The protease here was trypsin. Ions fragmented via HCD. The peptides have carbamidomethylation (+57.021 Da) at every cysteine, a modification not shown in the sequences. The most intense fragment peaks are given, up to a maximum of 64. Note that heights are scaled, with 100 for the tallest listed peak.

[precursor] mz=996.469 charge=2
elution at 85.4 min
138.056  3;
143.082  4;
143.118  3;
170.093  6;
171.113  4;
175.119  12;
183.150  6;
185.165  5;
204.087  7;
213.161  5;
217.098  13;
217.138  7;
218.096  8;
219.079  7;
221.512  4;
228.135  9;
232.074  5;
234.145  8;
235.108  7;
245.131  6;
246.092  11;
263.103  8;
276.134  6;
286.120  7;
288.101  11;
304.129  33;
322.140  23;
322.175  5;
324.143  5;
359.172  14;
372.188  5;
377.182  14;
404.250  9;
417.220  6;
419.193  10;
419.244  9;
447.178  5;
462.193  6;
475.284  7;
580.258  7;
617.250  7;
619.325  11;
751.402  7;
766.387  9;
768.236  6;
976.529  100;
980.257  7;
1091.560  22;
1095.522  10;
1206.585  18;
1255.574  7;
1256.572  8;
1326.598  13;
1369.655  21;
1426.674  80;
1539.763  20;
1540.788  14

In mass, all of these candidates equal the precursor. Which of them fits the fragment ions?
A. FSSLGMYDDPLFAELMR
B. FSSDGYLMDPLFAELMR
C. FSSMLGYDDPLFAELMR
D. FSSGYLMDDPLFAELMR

Candidate C.

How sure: 0.99
Explained peaks:
- 143.118: LG-CO internal
- 171.113: LG internal
- 175.119: y(1)
- 217.098: b(2)-H2O
- 217.138: ML-CO internal
- 219.079: SM internal
- 235.108: b(2)
- 245.131: ML internal
- 304.129: b(3)-H2O
- 322.140: b(3)
- 419.193: SSML internal
- 419.244: y(3)
- 619.325: y(5)
- 766.387: y(6)
- 976.529: y(8)
- 1091.560: y(9)
- 1206.585: y(10)
- 1369.655: y(11)
- 1426.674: y(12)
- 1539.763: y(13)